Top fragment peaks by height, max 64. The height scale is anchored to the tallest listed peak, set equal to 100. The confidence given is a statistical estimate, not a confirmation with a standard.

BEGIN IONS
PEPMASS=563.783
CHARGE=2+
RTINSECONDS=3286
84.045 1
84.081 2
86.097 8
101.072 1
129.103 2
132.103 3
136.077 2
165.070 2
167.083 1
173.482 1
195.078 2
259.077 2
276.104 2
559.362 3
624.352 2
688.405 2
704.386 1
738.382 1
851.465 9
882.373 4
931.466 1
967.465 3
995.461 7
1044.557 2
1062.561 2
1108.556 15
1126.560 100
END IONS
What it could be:
1. QM(ox)YESLARL 99%
Chemical formula: C48H79N13O16S; Calculated mass: 1125.5488 Da; Backbone bonds with an ion: 4 of 8; Source protein: Ubiquinol-cytochrome c reductase complex assembly factor 2 (UQCC2, Q9BRT2); Stretches of unproven order: Q1-M2, S5-R8
Assignments: y1 at 132.103, y5 at 559.362, y6 at 688.405, y7 at 851.465, b2 at 276.104, b8 at 995.461, b2-NH3 at 259.077, b8-CH4SO at 931.466, a1 at 101.072, precursor at 1126.560, immonium E-H2O at 84.045, immonium L/I at 86.097, immonium Y at 136.077

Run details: Organism of origin: Homo sapiens. The analysis was done without digesting the sample with a protease. Instrument = Orbitrap Fusion.